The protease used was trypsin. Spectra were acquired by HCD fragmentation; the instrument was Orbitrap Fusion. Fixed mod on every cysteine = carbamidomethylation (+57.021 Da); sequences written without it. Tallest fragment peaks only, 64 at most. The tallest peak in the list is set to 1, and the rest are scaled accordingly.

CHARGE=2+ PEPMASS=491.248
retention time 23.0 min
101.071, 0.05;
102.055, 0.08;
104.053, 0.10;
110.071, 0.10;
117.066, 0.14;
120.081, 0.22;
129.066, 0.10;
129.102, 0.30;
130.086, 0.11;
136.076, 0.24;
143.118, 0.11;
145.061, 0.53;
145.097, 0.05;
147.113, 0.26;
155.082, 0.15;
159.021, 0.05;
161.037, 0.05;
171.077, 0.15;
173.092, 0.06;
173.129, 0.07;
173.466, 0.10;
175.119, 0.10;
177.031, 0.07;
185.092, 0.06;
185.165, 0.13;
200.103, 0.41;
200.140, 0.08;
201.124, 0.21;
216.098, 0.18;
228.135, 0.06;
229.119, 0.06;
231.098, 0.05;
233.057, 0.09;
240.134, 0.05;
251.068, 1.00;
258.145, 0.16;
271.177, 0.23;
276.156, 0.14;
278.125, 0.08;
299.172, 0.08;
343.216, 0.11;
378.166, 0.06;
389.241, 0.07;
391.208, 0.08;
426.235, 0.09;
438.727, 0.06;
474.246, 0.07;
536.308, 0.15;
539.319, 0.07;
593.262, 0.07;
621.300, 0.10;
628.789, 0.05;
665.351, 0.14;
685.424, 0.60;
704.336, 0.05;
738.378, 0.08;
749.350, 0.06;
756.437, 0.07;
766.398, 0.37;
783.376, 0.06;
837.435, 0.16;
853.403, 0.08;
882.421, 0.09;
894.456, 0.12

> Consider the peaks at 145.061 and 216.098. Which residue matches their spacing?
gap=71.037; residue=alanine (A); residue mass=71.037

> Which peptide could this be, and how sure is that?
SGATEFLEK (near certain)

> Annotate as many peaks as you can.
102.055 is imm E; 117.066 is a2; 120.081 is imm F; 129.102 is y1-H2O; 130.086 is y1-NH3; 145.061 is b2; 147.113 is y1; 216.098 is b3; 258.145 is y2-H2O; 276.156 is y2; 378.166 is internal TEF; 389.241 is y3; 438.727 is y8-H2O++; 536.308 is y4; 593.262 is b6; 665.351 is y5; 766.398 is y6; 837.435 is y7; 894.456 is y8